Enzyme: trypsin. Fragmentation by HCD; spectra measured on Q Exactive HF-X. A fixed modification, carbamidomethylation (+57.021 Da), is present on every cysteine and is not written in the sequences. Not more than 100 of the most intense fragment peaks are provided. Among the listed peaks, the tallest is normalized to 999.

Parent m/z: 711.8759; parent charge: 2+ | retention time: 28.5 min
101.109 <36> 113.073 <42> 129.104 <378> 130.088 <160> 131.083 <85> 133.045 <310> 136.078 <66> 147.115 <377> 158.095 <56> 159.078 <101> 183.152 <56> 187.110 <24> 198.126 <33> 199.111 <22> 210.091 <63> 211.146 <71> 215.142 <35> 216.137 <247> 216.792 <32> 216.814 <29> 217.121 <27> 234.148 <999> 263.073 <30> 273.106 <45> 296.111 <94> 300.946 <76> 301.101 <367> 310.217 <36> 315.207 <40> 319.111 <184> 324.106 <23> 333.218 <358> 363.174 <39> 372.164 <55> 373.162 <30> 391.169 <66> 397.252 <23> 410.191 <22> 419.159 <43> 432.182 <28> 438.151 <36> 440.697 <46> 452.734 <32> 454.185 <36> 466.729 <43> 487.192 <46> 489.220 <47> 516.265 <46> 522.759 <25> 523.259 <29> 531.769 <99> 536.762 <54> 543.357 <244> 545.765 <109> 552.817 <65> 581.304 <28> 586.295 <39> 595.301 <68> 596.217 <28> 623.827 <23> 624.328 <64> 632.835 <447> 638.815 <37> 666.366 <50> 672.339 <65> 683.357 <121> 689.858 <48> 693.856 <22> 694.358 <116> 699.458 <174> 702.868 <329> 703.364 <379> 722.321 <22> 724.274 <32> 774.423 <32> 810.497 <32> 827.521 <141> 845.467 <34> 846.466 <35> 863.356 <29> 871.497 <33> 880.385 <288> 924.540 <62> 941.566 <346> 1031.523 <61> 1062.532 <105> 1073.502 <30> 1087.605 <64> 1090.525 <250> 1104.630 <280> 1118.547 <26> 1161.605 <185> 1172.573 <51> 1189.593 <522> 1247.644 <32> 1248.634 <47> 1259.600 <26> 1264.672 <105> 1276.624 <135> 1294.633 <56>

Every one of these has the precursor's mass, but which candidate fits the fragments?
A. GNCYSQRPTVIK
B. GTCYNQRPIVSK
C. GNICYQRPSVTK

B
How many b and y ions match? 4 for A, 24 for B and 4 for C.

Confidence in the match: 0.99
Peak annotations:
234.148 y2
1189.593 b10
632.835 y10²⁺
703.364 prec-NH3²⁺
129.104 y1-H2O
147.115 y1
301.101 b3-H2O
333.218 y3
941.566 y8
702.868 prec-H2O²⁺
133.045 immonium C(cam)
880.385 b7
1104.630 y9
1090.525 b9
216.137 y2-H2O
543.357 y5
1161.605 a10
319.111 b3
699.458 y6
130.088 y1-NH3
827.521 y7
1276.624 b11
683.357 y11²⁺
545.765 b9²⁺
1062.532 a9
1264.672 y10
159.078 b2
296.111 internal CY-CO
131.083 a2
211.146 internal PI
595.301 b10²⁺
136.078 immonium Y
552.817 y9²⁺
1087.605 y9-NH3
624.328 y10-NH3²⁺
924.540 y8-NH3
183.152 internal PI-CO
536.762 b9-H2O²⁺
1172.573 b10-NH3
1248.634 a11
489.220 b8²⁺
440.697 b7²⁺
315.207 y3-H2O
586.295 b10-H2O²⁺
638.815 b11²⁺
438.151 internal CYN
310.217 internal PIV
101.109 immonium K
724.274 b6
810.497 y7-NH3
1247.644 y10-NH3
1073.502 b9-NH3
863.356 b7-NH3
596.217 b5
432.182 b7-NH3²⁺
217.121 y2-NH3
1259.600 b11-NH3
187.110 internal VS
623.827 y10-H2O²⁺
324.106 internal CY
397.252 internal PIVS